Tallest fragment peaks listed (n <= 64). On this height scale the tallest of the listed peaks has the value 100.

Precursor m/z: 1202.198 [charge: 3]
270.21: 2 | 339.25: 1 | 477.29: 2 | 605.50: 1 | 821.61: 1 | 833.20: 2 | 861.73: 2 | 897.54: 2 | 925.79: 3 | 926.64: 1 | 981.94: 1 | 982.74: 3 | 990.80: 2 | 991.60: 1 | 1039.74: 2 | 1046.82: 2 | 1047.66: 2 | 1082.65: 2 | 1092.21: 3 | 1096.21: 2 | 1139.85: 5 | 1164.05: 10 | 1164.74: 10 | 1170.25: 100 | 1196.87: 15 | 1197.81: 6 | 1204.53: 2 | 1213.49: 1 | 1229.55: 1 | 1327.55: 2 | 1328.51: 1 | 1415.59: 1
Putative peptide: RLS(ph)ENNCSLDDWEIGAGHLSSSAFNSEKNESK (prob. 75%); or RLSENNCS(ph)LDDWEIGAGHLSSSAFNSEKNESK (prob. 20%)
Precursor neutral mass: 3603.572 Da
Peak assignments, taking the likeliest candidate: {"339.25": "b3-H3PO4", "861.73": "y16++", "925.79": "y18++", "1039.74": "b18++", "1092.21": "b30-H3PO4+++", "1229.55": "b11-H3PO4"}

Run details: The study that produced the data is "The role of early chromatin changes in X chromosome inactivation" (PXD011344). Sampled organism(s): Mus musculus. Conditions of this sample: strain: TX1072 female embryonic stem cell line or derived clone; material: embryonic stem cell nuclear extract; extract: anti-FLAG immunoprecipitation, on-bead digest. Proteins were proteolysed with trypsin. Tandem mass spectra were obtained on Orbitrap Fusion by means of HCD fragmentation. Fragment masses are of low resolution, good to about 0.5 m/z.